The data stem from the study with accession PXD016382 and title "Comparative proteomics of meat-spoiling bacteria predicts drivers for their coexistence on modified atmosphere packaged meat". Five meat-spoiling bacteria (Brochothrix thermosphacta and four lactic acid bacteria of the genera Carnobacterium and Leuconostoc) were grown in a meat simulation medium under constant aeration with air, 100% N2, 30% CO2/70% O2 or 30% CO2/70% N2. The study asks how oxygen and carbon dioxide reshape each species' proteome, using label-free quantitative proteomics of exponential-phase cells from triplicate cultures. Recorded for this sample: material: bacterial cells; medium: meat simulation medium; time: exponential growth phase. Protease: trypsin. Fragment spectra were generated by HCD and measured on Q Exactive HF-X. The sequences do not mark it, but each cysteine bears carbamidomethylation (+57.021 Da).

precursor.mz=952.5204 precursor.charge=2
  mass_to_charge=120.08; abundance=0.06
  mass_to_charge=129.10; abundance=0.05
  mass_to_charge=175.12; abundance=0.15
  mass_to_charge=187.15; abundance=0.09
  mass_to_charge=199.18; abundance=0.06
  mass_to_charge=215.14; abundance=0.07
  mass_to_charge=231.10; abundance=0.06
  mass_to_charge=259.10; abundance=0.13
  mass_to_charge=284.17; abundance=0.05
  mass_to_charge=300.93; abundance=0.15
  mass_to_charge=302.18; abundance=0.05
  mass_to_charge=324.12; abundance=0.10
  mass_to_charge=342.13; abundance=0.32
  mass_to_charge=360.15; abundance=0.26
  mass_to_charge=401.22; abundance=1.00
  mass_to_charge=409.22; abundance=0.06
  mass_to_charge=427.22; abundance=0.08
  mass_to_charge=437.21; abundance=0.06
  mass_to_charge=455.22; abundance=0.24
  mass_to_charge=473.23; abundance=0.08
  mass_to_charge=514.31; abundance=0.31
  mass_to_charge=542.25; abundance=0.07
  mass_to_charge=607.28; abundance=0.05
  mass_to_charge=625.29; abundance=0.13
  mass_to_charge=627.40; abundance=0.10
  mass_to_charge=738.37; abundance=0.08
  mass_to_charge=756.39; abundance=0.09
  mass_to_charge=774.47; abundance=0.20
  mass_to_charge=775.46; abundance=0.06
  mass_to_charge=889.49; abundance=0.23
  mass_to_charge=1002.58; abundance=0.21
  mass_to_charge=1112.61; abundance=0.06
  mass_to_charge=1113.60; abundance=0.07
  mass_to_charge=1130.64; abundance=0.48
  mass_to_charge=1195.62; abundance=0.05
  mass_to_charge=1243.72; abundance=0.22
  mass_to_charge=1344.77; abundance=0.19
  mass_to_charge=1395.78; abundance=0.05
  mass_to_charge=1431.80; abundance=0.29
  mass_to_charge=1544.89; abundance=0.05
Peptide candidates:
1. EETLSTIQLDFLLPER | confident, 99%
Modifications: none | Precursor mass error: +17.0 ppm | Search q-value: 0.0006 | Neutral mass: 1903.026 Da
Fragment annotation:
  mass_to_charge=120.08; abundance=0.06; id=imm(F)
  mass_to_charge=129.10; abundance=0.05; id=?
  mass_to_charge=175.12; abundance=0.15; id=y1
  mass_to_charge=187.15; abundance=0.09; id=internal TL-CO
  mass_to_charge=199.18; abundance=0.06; id=?
  mass_to_charge=215.14; abundance=0.07; id=internal TL
  mass_to_charge=231.10; abundance=0.06; id=a2
  mass_to_charge=259.10; abundance=0.13; id=b2
  mass_to_charge=284.17; abundance=0.05; id=internal TLS-H2O
  mass_to_charge=300.93; abundance=0.15; id=?
  mass_to_charge=302.18; abundance=0.05; id=internal TLS
  mass_to_charge=324.12; abundance=0.10; id=?
  mass_to_charge=342.13; abundance=0.32; id=b3-H2O
  mass_to_charge=360.15; abundance=0.26; id=b3
  mass_to_charge=401.22; abundance=1.00; id=y3
  mass_to_charge=409.22; abundance=0.06; id=?
  mass_to_charge=427.22; abundance=0.08; id=?
  mass_to_charge=437.21; abundance=0.06; id=?
  mass_to_charge=455.22; abundance=0.24; id=b4-H2O
  mass_to_charge=473.23; abundance=0.08; id=b4
  mass_to_charge=514.31; abundance=0.31; id=y4
  mass_to_charge=542.25; abundance=0.07; id=b5-H2O
  mass_to_charge=607.28; abundance=0.05; id=?
  mass_to_charge=625.29; abundance=0.13; id=?
  mass_to_charge=627.40; abundance=0.10; id=y5
  mass_to_charge=738.37; abundance=0.08; id=?
  mass_to_charge=756.39; abundance=0.09; id=b7-H2O
  mass_to_charge=774.47; abundance=0.20; id=y6
  mass_to_charge=775.46; abundance=0.06; id=?
  mass_to_charge=889.49; abundance=0.23; id=y7
  mass_to_charge=1002.58; abundance=0.21; id=y8
  mass_to_charge=1112.61; abundance=0.06; id=?
  mass_to_charge=1113.60; abundance=0.07; id=?
  mass_to_charge=1130.64; abundance=0.48; id=y9
  mass_to_charge=1195.62; abundance=0.05; id=?
  mass_to_charge=1243.72; abundance=0.22; id=y10
  mass_to_charge=1344.77; abundance=0.19; id=y11
  mass_to_charge=1395.78; abundance=0.05; id=?
  mass_to_charge=1431.80; abundance=0.29; id=y12
  mass_to_charge=1544.89; abundance=0.05; id=y13